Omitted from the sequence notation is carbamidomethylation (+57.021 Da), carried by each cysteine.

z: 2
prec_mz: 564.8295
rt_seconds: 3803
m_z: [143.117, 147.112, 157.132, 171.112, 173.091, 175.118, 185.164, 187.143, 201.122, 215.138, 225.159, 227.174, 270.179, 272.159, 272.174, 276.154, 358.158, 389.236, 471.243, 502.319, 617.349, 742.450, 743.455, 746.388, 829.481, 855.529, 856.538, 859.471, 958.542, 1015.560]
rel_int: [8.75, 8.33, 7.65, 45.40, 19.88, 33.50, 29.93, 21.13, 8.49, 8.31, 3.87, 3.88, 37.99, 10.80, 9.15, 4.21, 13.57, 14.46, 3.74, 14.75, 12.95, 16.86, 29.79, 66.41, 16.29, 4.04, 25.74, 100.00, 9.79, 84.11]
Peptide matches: {"IGVIEN[+0.9840]LLEK": "99%"}
Calculated monoisotopic mass: 1127.6438 Da
Precursor mass error: +0.6 ppm
Observed mass: 1127.644 Da
Residues the ladder does not order: none
Peak annotations: 143.12: a_2, 147.11: y_1, 171.11: b_2, 227.17: LL internal, 270.18: b_3, 276.15: y_2, 358.16: IEN[+0.9840] internal, 389.24: y_3, 471.24: IEN[+0.9840]L internal, 502.32: y_4, 617.35: y_5, 746.39: y_6, 859.47: y_7, 958.54: y_8, 1015.56: y_9

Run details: Protein cleavage by trypsin. The instrument in this experiment was Q Exactive HF.